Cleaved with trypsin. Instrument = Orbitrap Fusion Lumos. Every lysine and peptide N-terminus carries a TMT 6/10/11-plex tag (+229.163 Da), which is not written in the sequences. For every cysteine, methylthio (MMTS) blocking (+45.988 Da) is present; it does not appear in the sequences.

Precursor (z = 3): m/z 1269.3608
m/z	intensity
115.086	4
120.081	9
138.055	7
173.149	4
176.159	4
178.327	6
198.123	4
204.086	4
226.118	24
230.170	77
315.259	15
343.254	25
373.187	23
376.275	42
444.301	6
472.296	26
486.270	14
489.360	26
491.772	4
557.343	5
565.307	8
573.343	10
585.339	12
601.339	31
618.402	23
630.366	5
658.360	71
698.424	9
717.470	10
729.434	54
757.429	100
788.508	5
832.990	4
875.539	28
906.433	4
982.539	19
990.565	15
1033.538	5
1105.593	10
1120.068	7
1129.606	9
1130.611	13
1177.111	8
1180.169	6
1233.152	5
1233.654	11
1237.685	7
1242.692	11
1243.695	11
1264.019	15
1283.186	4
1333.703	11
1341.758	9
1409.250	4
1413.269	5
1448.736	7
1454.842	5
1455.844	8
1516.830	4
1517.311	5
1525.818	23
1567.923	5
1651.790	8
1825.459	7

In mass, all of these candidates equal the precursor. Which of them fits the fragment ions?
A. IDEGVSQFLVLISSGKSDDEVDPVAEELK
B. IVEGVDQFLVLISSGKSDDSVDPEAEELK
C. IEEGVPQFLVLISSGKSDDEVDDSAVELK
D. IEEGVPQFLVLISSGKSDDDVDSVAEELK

Candidate C: IEEGVPQFLVLISSGKSDDEVDDSAVELK.

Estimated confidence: near certain, 99%
Fragment matches: 757.429: b(5), 230.170: intact tag, 658.360: b(4), 729.434: a(5), 376.275: y(1), 601.339: b(3), 875.539: y(6), 489.360: y(2), 472.296: b(2), 343.254: b(1), 226.118: internal PQ, 373.187: internal PQF, 618.402: y(3), 982.539: b(7), 990.565: y(7), 315.259: a(1), 486.270: internal PQFL, 1130.611: b(8)+i, 585.339: internal PQFLV, 1243.695: b(9)+i, 1242.692: b(9), 1333.703: y(10), 1233.654: y(19)(2+)+i, 573.343: a(3), 717.470: y(4), 1105.593: y(8), 1129.606: b(8), 120.081: immonium F, 1341.758: b(10), 698.424: internal PQFLVL, 1455.844: b(11)+i, 1120.068: y(17)(2+), 1448.736: y(11), 444.301: a(2), 1454.842: b(11), 630.366: a(4), 1233.152: y(19)(2+), 788.508: y(5), 1567.923: b(12), 198.123: internal PQ-CO